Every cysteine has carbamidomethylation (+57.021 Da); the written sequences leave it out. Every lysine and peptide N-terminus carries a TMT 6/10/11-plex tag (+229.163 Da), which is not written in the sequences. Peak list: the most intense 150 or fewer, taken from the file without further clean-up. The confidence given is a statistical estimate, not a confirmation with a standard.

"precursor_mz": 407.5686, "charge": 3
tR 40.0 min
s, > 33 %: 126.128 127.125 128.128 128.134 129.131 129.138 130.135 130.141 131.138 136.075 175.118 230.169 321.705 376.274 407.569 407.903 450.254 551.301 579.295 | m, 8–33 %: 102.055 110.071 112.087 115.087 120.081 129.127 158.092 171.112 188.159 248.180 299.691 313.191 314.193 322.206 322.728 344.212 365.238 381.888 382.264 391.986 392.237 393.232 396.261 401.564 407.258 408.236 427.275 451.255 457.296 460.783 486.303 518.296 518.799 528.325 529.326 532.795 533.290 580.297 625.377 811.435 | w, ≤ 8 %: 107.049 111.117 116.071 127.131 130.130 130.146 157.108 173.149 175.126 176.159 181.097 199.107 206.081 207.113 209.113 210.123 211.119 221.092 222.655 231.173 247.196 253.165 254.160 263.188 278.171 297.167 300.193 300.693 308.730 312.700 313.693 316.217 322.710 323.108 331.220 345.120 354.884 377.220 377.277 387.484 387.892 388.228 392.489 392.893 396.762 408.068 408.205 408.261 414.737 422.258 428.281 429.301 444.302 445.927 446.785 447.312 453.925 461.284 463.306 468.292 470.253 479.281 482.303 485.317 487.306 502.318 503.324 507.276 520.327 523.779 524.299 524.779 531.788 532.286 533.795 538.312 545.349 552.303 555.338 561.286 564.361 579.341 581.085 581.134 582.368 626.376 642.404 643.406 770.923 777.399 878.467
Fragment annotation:
- y1, 175.118
- y2, 331.220
- y3, 444.302
- y3^2+, 222.655
- y4, 545.349
- y5, 642.404
- y5^2+, 321.705
- y7^2+, 414.737
- b1, 393.232
- b2, 450.254
- b3, 579.295
- b5, 777.399
- y1-H2O, 157.108
- y1-NH3, 158.092
- y3-NH3, 427.275
- y4-NH3, 528.325
- y5-NH3, 625.377
- y5-H2O^2+, 312.700
- y5-NH3^2+, 313.191
- y6-H2O^2+, 377.220
- y7-NH3, 811.435
- b3-H2O, 561.286
- a1, 365.238
- a2, 422.258
- a3, 551.301
- parent-H2O^3+, 401.564
- parent^3+, 407.569
- int(PT-CO), 171.112
- int(PT-H2O), 181.097
- int(PT), 199.107
- int(PTLR), 468.292
- imm(E), 102.055
- imm(R-NH3), 112.087
- imm(Y), 136.075
- cleaved tag, 230.169
- reporter ion, 126.128
- reporter ion, 127.125
- reporter ion, 127.131
- reporter ion, 128.128
- reporter ion, 128.134
- reporter ion, 129.127
- reporter ion, 129.131
- reporter ion, 129.138
- reporter ion, 130.130
- reporter ion, 130.135
- reporter ion, 130.141
- reporter ion, 130.146
- reporter ion, 131.138
- cleaved tag M+1, 231.173
- y5-NH3^2+ M+1, 313.693
- y5^2+ M+1, 322.206
- y5^2+ M+2, 322.710
- parent^3+ M+1, 407.903
- parent^3+ M+2, 408.236
- y3-NH3 M+1, 428.281
- b2 M+1, 451.255
- y4-NH3 M+1, 529.326
- a3 M+1, 552.303
- b3 M+1, 580.297
- y5-NH3 M+1, 626.376
- y5 M+1, 643.406
ID: YGEPTLRR
How sure: 0.99
PTMs: only the fixed ones | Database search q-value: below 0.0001 | Protein: 26S proteasome non-ATPase regulatory subunit 2 (Psmd2, Q8VDM4) | Residues: 681-688 | Organism: Mus musculus | Observed mass: 1219.684 Da | Residues whose order the peaks leave open: none

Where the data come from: Sample source (organism): Mus musculus. Recorded for this sample: material: CD4+ T cell blasts; extract: streptavidin affinity purification; mixed: p110δ-AviTag vs control pull-down, unstimulated vs TCR-stimulated. The proteins were cleaved with trypsin. Instrument and fragmentation method: Q Exactive Plus, HCD.